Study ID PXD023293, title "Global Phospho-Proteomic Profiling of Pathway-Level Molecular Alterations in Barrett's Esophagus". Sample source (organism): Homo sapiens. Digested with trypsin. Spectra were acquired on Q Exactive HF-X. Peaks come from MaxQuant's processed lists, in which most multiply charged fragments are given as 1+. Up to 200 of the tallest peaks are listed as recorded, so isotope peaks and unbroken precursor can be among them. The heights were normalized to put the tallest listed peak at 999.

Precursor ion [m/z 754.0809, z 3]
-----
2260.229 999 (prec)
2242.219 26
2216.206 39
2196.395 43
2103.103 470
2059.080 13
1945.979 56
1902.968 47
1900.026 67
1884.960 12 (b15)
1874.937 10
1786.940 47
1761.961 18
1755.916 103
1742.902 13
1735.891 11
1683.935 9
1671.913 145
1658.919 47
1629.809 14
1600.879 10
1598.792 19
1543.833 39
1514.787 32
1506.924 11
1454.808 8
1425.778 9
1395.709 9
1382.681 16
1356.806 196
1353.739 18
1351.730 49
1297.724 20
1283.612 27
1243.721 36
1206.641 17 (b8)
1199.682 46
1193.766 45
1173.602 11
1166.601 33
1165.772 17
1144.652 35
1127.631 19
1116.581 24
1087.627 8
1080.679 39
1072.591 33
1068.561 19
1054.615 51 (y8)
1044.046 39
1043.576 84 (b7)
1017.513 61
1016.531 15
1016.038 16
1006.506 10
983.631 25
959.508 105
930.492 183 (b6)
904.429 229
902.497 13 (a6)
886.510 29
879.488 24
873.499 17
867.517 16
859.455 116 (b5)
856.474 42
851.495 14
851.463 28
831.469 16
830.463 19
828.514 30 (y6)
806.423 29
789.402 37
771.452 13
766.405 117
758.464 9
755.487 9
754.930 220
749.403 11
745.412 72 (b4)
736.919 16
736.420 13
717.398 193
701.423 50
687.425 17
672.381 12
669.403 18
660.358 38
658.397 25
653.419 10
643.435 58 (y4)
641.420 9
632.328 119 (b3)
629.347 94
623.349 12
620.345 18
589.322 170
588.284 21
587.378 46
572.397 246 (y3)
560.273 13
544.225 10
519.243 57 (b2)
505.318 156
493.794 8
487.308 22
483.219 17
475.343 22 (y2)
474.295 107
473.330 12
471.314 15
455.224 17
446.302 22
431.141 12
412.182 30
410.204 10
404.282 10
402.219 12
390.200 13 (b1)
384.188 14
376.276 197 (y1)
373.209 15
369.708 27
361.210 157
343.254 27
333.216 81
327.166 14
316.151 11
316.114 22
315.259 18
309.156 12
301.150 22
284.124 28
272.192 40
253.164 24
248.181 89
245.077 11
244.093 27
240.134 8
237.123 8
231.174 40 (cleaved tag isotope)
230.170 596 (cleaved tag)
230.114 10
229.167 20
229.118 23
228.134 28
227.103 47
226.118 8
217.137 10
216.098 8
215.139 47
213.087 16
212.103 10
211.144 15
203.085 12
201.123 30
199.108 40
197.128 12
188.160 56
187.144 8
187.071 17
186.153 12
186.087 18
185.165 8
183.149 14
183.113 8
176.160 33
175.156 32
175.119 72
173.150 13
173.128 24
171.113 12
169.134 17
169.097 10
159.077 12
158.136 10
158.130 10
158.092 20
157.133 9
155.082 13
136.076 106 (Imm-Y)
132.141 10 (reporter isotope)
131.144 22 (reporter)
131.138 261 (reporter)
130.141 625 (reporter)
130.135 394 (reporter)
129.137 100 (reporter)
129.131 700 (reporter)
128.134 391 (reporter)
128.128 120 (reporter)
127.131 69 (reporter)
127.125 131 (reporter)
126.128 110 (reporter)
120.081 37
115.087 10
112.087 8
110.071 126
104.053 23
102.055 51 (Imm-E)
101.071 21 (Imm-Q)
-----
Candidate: [+229.1629]-C[+57.0215]ELINALYPEGQAPVK[+229.1629], 90%
Intensity explained: 50%
Cleavages seen: 13 of 15
Protein: Transgelin-2 (TAGLN2, P37802)
Protein's organism: Homo sapiens
Neutral mass: 2259.221 Da
Termini: one end was not made by the enzyme
Residues the ladder does not order: P9-E10, G11-Q12